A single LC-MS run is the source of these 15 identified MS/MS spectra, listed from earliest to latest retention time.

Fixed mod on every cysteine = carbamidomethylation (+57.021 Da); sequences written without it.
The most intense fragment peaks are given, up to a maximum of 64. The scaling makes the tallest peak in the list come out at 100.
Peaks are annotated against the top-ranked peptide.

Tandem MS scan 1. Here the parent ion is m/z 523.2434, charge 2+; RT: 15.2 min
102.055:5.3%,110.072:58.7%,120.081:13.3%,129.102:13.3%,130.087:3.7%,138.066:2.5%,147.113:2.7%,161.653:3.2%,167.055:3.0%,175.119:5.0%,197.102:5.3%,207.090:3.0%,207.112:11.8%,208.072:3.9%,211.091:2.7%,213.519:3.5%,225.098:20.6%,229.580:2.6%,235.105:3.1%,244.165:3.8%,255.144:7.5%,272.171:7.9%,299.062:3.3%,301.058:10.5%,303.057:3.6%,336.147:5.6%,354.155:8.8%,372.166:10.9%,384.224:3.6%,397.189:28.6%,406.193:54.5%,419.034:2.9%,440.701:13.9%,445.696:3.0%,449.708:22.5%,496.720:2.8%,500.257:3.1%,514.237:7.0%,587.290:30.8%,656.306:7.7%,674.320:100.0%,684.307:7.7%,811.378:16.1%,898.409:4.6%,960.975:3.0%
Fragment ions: immonium H at 110.072, immonium F at 120.081, y1 at 175.119, int SH-CO at 197.102, a2 at 207.112, int SH at 225.098, b2 at 235.105, y2-NH3 at 255.144, y2 at 272.171, b3-H2O at 354.155, b3 at 372.166, y7-H2O^2+ at 397.189, y7^2+ at 406.193, y8-H2O^2+ at 440.701, y8^2+ at 449.708, y4 at 500.257, p-H2O^2+ at 514.237, y5 at 587.290, y6-H2O at 656.306, y6 at 674.320, y7 at 811.378, y8 at 898.409
Peptide: FSHSSNNPR
Confidence: secure, 99%
Intensity explained: 82%
Organism: Mus musculus

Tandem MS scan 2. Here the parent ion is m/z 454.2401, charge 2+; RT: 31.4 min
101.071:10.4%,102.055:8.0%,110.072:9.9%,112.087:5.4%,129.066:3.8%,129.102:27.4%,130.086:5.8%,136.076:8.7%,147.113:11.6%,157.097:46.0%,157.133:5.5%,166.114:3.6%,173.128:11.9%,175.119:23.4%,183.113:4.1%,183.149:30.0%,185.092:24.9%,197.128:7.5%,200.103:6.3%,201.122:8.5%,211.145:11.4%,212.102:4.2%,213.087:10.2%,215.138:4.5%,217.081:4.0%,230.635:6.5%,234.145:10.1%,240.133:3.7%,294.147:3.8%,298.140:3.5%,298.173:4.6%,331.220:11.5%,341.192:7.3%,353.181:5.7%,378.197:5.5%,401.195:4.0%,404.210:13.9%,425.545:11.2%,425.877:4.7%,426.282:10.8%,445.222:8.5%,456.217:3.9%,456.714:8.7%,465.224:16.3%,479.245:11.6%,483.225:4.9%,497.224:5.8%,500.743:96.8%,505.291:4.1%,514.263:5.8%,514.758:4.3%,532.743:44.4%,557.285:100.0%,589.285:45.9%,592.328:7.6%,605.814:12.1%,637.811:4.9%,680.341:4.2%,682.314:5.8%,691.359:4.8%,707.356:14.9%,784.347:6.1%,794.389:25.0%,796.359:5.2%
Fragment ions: y1-H2O at 129.102, y1-NH3 at 130.086, y1 at 147.113, a2 at 173.128, b2-H2O at 183.113, b2 at 201.122, y2 at 234.145, b3-H2O at 298.140, y4 at 378.197, y5 at 479.245, y6 at 592.328, y7 at 707.356, y8 at 794.389
Peptide: LSDITGSSK
Confidence: probable, 90%
Intensity explained: 17%
Organism: Mus musculus

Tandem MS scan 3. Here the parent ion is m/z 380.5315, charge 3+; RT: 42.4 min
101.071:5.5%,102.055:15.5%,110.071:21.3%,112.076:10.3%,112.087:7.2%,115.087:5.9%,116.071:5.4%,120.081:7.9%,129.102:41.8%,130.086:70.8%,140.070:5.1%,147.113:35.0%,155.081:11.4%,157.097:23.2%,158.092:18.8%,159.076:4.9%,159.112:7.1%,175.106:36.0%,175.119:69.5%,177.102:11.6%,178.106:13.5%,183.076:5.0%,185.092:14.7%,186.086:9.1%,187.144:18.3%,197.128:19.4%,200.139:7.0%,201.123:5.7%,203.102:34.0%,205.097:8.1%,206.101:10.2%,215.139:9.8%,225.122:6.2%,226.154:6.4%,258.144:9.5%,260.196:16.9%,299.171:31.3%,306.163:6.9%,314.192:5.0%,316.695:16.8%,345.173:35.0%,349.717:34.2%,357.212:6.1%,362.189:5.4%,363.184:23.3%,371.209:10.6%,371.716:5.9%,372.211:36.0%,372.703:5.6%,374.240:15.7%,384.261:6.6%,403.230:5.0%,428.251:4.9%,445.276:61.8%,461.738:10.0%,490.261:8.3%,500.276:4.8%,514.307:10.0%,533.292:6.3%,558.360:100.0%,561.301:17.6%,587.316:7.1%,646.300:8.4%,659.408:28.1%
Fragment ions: immonium Q at 101.071, a1 at 102.055, immonium H at 110.071, immonium R-NH3 at 112.087, y1-NH3 at 158.092, y1 at 175.119, b2-H2O at 183.076, y3 at 403.230, y8-NH3^2+ at 461.738, y4 at 490.261, y5 at 561.301
Peptide: EAQLHASLDR
Confidence: probable, 90%
Intensity explained: 16%
Organism: Mus musculus

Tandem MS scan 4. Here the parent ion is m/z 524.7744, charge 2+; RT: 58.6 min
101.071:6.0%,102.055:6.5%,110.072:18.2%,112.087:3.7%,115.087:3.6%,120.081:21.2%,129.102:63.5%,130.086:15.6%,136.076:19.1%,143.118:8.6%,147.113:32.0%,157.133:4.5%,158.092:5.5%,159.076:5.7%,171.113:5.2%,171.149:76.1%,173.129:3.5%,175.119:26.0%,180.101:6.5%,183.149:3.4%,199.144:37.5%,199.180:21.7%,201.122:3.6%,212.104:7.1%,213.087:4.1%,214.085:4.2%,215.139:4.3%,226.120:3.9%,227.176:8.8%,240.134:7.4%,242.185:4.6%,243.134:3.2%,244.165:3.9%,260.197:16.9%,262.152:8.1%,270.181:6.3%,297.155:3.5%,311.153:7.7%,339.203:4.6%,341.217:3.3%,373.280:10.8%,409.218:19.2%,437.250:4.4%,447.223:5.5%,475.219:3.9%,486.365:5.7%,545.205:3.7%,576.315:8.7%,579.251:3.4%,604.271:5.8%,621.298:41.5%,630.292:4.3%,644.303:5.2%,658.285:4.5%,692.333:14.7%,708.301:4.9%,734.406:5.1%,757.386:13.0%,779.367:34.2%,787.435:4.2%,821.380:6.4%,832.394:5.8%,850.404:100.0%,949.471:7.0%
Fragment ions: immonium R-NH3 at 112.087, immonium F at 120.081, int VA-CO at 143.118, y1-NH3 at 158.092, int AS at 159.076, int VA at 171.113, a2 at 171.149, y1 at 175.119, b2 at 199.144, int PD at 213.087, a3 at 242.185, y2 at 262.152, b3 at 270.181, y5^2+ at 311.153, b4-H2O at 339.203, y3 at 409.218, y5-NH3 at 604.271, y5 at 621.298, y6 at 692.333, y7 at 779.367, y8-H2O at 832.394, y8 at 850.404, y9 at 949.471
Peptide: VVASAPDFSR
Confidence: secure, 99%
Intensity explained: 55%
Organism: Mus musculus

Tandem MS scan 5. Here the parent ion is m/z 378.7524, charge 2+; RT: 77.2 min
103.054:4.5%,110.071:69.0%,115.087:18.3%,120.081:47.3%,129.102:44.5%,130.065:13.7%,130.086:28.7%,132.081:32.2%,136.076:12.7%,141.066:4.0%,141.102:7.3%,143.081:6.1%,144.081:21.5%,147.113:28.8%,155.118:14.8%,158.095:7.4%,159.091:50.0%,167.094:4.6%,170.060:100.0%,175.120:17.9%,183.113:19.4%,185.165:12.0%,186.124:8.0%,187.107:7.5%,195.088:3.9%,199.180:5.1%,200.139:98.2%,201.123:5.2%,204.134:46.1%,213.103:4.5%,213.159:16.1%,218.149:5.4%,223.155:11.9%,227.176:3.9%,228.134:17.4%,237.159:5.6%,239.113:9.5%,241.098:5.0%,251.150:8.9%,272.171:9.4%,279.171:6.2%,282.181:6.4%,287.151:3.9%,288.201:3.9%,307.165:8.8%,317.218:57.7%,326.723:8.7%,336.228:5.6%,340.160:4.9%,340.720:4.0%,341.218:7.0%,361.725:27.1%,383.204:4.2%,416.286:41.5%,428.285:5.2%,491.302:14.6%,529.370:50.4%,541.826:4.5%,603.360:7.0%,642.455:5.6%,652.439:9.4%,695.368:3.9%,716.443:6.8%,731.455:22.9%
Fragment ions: y1-H2O at 129.102, y1-NH3 at 130.086, y1 at 147.113, y2-H2O at 186.124, y2-NH3 at 187.107, a2 at 200.139, y2 at 204.134, b2 at 228.134, y3 at 317.218, b3 at 341.218, y4 at 416.286, y5 at 529.370, y6 at 642.455
Peptide: NLLVLGK
Confidence: secure, 99%
Intensity explained: 38%
Organism: Mus musculus

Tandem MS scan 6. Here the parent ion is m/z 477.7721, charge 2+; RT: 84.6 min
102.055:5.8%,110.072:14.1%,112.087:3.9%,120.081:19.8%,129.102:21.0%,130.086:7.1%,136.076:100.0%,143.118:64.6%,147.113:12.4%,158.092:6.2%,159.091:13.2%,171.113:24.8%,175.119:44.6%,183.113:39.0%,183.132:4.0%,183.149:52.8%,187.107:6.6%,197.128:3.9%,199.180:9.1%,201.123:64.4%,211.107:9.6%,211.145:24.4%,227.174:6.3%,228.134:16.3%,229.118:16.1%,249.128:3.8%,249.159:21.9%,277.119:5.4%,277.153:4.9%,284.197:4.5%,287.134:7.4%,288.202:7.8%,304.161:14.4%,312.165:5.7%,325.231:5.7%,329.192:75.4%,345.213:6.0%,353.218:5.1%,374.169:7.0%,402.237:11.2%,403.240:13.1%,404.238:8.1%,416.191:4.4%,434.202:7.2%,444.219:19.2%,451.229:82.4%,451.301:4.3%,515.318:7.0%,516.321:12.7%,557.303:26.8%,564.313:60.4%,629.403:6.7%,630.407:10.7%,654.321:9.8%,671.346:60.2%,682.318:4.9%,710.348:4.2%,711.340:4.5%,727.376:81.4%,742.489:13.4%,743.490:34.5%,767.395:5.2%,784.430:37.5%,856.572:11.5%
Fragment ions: immonium R-NH3 at 112.087, a2 at 143.118, y1-NH3 at 158.092, b2 at 171.113, y1 at 175.119, b3 at 284.197, y3-NH3 at 312.165, y3 at 329.192, y4 at 444.219, y5 at 557.303, y6-NH3 at 654.321, y6 at 671.346, y7 at 784.430
Peptide: GLLNLDGPR
Confidence: secure, 99%
Intensity explained: 29%
Organism: Mus musculus

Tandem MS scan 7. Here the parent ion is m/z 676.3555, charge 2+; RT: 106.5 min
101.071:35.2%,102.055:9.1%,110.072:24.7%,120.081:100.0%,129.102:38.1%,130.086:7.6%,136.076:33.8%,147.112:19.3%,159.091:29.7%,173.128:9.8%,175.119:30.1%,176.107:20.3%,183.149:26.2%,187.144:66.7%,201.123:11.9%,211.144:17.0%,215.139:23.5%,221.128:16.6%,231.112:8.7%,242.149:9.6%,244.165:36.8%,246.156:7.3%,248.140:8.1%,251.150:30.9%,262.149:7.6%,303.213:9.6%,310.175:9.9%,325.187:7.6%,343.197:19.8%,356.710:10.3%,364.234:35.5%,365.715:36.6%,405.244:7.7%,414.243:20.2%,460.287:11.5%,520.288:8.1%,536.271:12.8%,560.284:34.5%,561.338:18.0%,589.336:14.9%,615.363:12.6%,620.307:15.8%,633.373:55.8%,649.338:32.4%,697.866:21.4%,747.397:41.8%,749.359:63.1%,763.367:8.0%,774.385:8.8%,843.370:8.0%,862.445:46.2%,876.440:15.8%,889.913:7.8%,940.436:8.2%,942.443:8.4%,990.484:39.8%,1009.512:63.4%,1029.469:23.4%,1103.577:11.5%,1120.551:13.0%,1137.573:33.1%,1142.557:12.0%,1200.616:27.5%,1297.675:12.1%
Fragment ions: immonium Q at 101.071, immonium E at 102.055, immonium F at 120.081, y1 at 175.119, a2 at 187.144, b2 at 215.139, y2 at 246.156, b3-H2O at 325.187, b3 at 343.197, y4 at 460.287, y9-H2O^2+ at 560.284, y6 at 749.359, y7 at 862.445, y8 at 1009.512, y9-NH3 at 1120.551, y9 at 1137.573
Peptide: TLQFICETLAR
Confidence: secure, 99%
Intensity explained: 38%
Organism: Mus musculus
Likely also present: LHLPTAPPPLNEGESLVSR, 3+, precursor 676.37. Ions: b2 at 251.150, y2 at 262.149, b3 at 364.234, y5 at 561.338, b6 at 633.373, y7 at 747.397, y8 at 876.440, y9 at 990.484, y11 at 1200.616, y12 at 1297.675

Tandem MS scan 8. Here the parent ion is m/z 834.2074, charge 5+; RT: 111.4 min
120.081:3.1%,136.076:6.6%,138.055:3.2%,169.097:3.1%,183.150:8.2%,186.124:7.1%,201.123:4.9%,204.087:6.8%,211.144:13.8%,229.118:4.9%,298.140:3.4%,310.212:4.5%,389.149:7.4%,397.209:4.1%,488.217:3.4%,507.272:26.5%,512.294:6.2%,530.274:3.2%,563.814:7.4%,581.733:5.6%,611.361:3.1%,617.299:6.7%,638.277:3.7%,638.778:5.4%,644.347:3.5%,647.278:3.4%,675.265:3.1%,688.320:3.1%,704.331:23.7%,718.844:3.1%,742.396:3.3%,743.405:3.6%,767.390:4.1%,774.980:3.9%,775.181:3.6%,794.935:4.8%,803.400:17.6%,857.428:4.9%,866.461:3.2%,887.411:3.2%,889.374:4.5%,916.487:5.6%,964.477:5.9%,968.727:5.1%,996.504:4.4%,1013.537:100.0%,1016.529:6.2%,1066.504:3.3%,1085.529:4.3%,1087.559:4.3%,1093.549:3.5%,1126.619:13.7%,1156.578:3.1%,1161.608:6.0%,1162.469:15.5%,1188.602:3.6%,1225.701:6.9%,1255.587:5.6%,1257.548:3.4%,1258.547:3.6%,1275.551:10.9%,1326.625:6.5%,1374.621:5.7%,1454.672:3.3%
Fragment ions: immonium Y at 136.076, b2 at 169.097, b3 at 298.140, y4 at 512.294, y5 at 611.361, b12-H2O^2+ at 647.278, y6 at 742.396, y13^2+ at 767.390, y7 at 857.428, b29^3+ at 1066.504, y10 at 1156.578
Peptide: APEPNNHTEYASIETGKVPRPEDTLTYADLDMVHLSR
Confidence: probable, 90%
Intensity explained: 9%
Likely also present: VECVGSEGASEGIVLPLVSSNSGPR, 3+, precursor 834.08. Ions: b2 at 229.118, b3 at 389.149, b4 at 488.217, y6 at 617.299, y7 at 704.331, y8 at 803.400, b9 at 889.374, y9 at 916.487, y10 at 1013.537, y11 at 1126.619, b12 at 1162.469, b13 at 1275.551, b14 at 1374.621

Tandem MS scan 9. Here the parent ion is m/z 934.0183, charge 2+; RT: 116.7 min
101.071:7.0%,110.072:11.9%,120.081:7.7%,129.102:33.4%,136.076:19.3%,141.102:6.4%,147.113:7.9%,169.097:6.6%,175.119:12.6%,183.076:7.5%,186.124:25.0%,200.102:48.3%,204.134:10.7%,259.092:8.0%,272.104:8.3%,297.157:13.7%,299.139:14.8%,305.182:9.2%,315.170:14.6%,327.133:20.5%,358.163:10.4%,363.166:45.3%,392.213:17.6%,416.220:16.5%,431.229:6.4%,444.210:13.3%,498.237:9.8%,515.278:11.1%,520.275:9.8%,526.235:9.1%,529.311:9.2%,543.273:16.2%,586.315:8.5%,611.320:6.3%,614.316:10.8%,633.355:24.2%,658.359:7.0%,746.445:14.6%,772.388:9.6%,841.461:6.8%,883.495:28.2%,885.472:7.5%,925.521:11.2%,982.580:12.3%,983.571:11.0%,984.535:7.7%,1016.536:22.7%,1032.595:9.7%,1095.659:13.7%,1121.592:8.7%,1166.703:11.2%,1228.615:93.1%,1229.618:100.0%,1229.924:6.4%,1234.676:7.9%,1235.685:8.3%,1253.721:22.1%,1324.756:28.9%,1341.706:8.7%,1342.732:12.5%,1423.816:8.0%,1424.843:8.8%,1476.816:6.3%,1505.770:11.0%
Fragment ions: immonium Q at 101.071, immonium H at 110.072, y1-H2O at 129.102, y1 at 147.113, b2-NH3 at 169.097, b2 at 186.124, y2 at 204.134, b3-H2O at 297.157, y3 at 305.182, b3 at 315.170, int EEV at 358.163, y4 at 392.213, b4 at 444.210, a5 at 515.278, y5 at 520.275, b5 at 543.273, a6 at 586.315, b6 at 614.316, y6 at 633.355, y7 at 746.445, b8 at 772.388, y16^2+ at 841.461, y8 at 883.495, b9 at 885.472, y9 at 982.580, b10 at 984.535, y10 at 1095.659, b11 at 1121.592, y11 at 1166.703, b12 at 1234.676, b12 isotope at 1235.685, y12 at 1253.721, y13 at 1324.756, y14 at 1423.816
Peptide: GKEEVASALVHILQSTGK
Confidence: secure, 99%
Intensity explained: 45%
Organism: Mus musculus

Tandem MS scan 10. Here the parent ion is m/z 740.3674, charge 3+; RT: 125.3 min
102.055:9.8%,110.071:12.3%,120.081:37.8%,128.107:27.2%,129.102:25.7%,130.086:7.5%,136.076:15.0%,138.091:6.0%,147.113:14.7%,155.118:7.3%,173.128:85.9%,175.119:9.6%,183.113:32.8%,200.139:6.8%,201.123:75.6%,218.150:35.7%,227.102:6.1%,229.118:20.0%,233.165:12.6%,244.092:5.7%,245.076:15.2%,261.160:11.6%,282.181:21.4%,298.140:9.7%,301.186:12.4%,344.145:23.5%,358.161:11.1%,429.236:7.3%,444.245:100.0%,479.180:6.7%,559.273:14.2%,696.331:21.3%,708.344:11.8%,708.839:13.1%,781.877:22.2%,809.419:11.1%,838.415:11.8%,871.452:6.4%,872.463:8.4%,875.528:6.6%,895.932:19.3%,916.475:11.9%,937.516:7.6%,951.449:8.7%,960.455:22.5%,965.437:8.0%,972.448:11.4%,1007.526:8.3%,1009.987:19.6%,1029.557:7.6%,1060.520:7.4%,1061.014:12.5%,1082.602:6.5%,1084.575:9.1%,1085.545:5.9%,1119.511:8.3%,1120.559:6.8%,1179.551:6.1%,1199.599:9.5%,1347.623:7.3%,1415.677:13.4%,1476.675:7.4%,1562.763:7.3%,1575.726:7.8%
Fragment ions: immonium E at 102.055, immonium H at 110.071, immonium F at 120.081, y1-H2O at 129.102, y1-NH3 at 130.086, y1 at 147.113, a2 at 173.128, b2-H2O at 183.113, y2-H2O at 200.139, b2 at 201.123, y2 at 218.150, int PE at 227.102, int VE at 229.118, int LF-CO at 233.165, int ED at 245.076, int LF at 261.160, b3-H2O at 282.181, int PEA at 298.140, int VED at 344.145, int EDL at 358.161, b4 at 429.236, y4 at 444.245, int FSED at 479.180, y5 at 559.273, y6 at 696.331, y12^2+ at 708.344, y12^2+ isotope at 708.839, y13^2+ at 781.877, y7 at 809.419, y14^2+ at 838.415, y15^2+ at 895.932, y8 at 937.516, y16-H2O^2+ at 951.449, y16^2+ at 960.455, y17^2+ at 1009.987, y18^2+ at 1060.520, y18^2+ isotope at 1061.014, y9 at 1084.575, y10 at 1199.599, y12 at 1415.677, y13 at 1562.763
Peptide: VTVEDLFSEDFKIHDPEAK
Confidence: secure, 99%
Intensity explained: 80%
Organism: Mus musculus

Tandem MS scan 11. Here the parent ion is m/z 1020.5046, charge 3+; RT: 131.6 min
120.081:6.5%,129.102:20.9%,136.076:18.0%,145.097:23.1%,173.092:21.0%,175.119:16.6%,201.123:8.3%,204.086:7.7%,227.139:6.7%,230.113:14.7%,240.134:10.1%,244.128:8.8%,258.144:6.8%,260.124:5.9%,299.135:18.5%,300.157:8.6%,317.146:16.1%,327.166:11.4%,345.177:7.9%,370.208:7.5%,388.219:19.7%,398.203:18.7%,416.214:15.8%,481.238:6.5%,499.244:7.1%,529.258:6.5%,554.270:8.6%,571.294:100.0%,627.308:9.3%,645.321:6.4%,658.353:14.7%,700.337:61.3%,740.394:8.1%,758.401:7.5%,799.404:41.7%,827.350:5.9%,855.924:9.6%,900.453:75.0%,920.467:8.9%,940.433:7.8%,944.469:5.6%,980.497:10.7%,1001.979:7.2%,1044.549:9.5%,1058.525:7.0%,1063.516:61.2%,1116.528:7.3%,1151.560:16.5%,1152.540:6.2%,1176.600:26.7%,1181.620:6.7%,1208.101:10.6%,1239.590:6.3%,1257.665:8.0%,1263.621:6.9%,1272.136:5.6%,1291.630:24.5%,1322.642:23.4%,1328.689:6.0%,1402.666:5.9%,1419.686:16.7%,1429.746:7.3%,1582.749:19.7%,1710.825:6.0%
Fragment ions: immonium Y at 136.076, a2 at 145.097, b2 at 173.092, y1 at 175.119, int VT at 201.123, int TQ at 230.113, int EK-H2O at 240.134, int SGV at 244.128, int EK at 258.144, b3 at 260.124, b4-H2O at 299.135, int LAD at 300.157, b4 at 317.146, int SGVT at 345.177, a5 at 388.219, b5-H2O at 398.203, b5 at 416.214, y5-NH3 at 554.270, y5 at 571.294, b7-H2O at 627.308, b7 at 645.321, y6 at 700.337, b8-H2O at 740.394, b8 at 758.401, y7 at 799.404, y14^2+ at 855.924, y8 at 900.453, b10 at 944.469, y16^2+ at 1001.979, y17^2+ at 1058.525, y9 at 1063.516, y19^2+ at 1151.560, y10 at 1176.600, y20^2+ at 1208.101, y21-NH3^2+ at 1263.621, y11 at 1291.630, y22^2+ at 1322.642, y12-NH3 at 1402.666, y12 at 1419.686, y13 at 1582.749
Peptide: TASGVTQLADIYEKYQDLYTVEPNNAR
Confidence: secure, 99%
Intensity explained: 80%
Organism: Mus musculus
Likely also present: SFCFATANVCLLPDSLAR, 2+, precursor 1021.50. Ions: y6 at 658.353, y9 at 1044.549, y11 at 1257.665, y13 at 1429.746

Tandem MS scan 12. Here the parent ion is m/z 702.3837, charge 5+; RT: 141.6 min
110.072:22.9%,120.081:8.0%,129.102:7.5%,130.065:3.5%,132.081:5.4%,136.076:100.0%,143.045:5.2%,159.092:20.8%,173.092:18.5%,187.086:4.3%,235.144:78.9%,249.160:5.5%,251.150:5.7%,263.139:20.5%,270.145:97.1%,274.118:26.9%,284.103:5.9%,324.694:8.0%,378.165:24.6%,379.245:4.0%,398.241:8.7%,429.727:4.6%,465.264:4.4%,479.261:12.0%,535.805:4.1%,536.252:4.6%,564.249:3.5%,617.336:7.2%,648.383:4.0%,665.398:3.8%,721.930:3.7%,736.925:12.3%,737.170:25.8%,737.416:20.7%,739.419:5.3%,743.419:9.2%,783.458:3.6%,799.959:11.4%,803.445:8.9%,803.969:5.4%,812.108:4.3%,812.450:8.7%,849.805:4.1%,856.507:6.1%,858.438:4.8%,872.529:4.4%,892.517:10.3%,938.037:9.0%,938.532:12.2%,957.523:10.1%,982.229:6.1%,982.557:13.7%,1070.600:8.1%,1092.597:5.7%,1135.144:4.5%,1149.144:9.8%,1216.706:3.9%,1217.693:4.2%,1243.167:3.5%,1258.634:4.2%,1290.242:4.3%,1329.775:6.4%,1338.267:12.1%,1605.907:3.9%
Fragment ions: immonium H at 110.072, immonium F at 120.081, immonium Y at 136.076, immonium W at 159.092, y2 at 173.092, a2 at 235.144, int IH at 251.150, b2 at 263.139, y3 at 270.145, y6^2+ at 324.694, b3 at 378.165, int HLK at 379.245, y4 at 398.241, a4 at 536.252, b4 at 564.249, y6 at 648.383, y15^2+ at 743.419, y16^2+ at 799.959, y17^2+ at 856.507, y18^2+ at 938.037, y18^2+ isotope at 938.532, y27^3+ at 982.229, y27^3+ isotope at 982.557
Peptide: YVDWPTFLRENVIYILAARPNSGAIHLKPPG
Confidence: probable, 90%
Intensity explained: 62%
Organism: Mus musculus

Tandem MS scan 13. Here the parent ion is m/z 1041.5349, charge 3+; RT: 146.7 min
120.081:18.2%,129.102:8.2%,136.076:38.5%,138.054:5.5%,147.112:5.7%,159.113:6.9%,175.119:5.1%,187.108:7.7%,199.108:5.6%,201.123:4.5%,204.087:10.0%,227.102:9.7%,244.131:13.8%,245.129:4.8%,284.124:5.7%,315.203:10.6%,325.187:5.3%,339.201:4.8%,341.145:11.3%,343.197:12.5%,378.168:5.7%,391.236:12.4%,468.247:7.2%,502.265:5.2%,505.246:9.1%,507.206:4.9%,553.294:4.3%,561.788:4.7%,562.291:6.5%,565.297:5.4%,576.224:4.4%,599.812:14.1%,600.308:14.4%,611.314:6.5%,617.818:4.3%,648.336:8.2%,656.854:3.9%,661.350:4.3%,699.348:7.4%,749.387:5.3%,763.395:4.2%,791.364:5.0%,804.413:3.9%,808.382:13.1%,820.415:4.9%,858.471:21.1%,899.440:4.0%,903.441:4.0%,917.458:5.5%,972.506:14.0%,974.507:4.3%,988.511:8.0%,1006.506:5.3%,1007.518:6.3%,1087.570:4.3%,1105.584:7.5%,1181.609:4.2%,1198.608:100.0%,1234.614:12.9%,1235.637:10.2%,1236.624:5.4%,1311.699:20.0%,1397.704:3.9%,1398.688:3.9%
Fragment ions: immonium F at 120.081, y1-H2O at 129.102, immonium Y at 136.076, y1 at 147.112, a2 at 159.113, b2 at 187.108, int PE-CO at 199.108, int SL at 201.123, int PE at 227.102, b3 at 244.131, int PF at 245.129, a4 at 315.203, b4-H2O at 325.187, int PLQ at 339.201, int PEN at 341.145, b4 at 343.197, int YVD at 378.168, y3 at 391.236, int PLQE at 468.247, y4-H2O at 502.265, int EYVD at 507.206, int PLQEP at 565.297, y10^2+ at 599.812, y10^2+ isotope at 600.308, y5 at 648.336, y7 at 858.471, b10-H2O at 917.458, y8 at 972.506, b11-H2O at 988.511, b11 at 1006.506, b12-H2O at 1087.570, b12 at 1105.584, y10 at 1198.608, b13 at 1234.614, y11 at 1311.699, b14 at 1397.704
Peptide: SVGVFSSASLAVEYVDSLLPENPLQEPFK
Confidence: secure, 99%
Intensity explained: 74%
Organism: Mus musculus

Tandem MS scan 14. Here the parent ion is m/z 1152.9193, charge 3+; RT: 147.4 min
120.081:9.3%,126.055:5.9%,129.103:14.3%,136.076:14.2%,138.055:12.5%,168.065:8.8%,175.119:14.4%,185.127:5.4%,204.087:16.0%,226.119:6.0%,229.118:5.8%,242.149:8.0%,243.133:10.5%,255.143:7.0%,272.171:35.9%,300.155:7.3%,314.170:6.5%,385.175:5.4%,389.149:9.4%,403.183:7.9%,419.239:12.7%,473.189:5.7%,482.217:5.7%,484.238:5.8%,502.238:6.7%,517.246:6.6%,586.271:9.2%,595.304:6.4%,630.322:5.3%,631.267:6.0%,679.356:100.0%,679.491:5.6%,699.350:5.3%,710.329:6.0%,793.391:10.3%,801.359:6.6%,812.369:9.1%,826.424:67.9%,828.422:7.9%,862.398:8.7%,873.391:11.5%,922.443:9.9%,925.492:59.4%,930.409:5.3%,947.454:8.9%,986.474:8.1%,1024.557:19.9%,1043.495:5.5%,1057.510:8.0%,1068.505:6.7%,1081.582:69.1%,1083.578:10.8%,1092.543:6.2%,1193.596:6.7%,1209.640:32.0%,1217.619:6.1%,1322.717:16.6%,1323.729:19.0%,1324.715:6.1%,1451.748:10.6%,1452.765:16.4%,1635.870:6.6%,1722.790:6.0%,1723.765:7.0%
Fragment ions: immonium F at 120.081, immonium Y at 136.076, y1 at 175.119, int AL at 185.127, int EV at 229.118, int LQ at 242.149, int IE at 243.133, y2-NH3 at 255.143, y2 at 272.171, int IEG at 300.155, int ALE at 314.170, int CEV at 389.149, y3 at 419.239, int LEDD at 473.189, int KCEV at 517.246, y5 at 679.356, b6 at 793.391, b14^2+ at 812.369, y6 at 826.424, b7 at 922.443, y7 at 925.492, y8 at 1024.557, y9 at 1081.582, b9 at 1092.543, y10 at 1209.640, y11 at 1322.717, y11 isotope at 1323.729, b15 at 1722.790
Peptide: YKCEVIEGLEDDTAVVALELQGVVFPYFPR
Confidence: secure, 98%
Intensity explained: 67%
Organism: Mus musculus

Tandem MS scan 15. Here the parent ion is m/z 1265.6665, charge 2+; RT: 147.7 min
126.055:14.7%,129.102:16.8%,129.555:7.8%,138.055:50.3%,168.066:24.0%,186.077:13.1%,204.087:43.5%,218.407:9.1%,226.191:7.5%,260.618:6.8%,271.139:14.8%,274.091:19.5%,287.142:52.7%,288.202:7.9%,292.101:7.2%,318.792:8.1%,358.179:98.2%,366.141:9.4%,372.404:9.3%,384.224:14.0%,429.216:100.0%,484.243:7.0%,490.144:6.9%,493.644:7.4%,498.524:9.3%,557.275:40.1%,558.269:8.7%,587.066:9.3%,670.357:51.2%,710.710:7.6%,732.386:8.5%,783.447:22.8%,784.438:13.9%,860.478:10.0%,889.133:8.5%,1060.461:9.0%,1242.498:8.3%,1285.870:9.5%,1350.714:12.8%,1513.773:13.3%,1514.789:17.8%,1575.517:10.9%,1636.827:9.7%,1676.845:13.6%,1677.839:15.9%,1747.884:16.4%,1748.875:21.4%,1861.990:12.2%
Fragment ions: y1-H2O at 129.102, int AAQ at 271.139, b2 at 287.142, b3 at 358.179, int IAAQ at 384.224, b4 at 429.216, b5 at 557.275, b6 at 670.357, y6 at 732.386, b7 at 783.447, y7 at 860.478, y11 at 1350.714, y12 at 1513.773, y12 isotope at 1514.789, y13 at 1676.845, y13 isotope at 1677.839, y14 at 1747.884, y14 isotope at 1748.875
Peptide: (ac)-MIAAQLLAYYFTELKDDQVKK
Confidence: secure, 99%
Intensity explained: 59%

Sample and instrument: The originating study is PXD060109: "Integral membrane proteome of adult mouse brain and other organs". The sample originates from Mus musculus. Experimental condition: genotype: wild type; material: forebrain; extract: integral membrane fraction (carbonate-extracted); time: adult. Proteins were proteolysed with trypsin.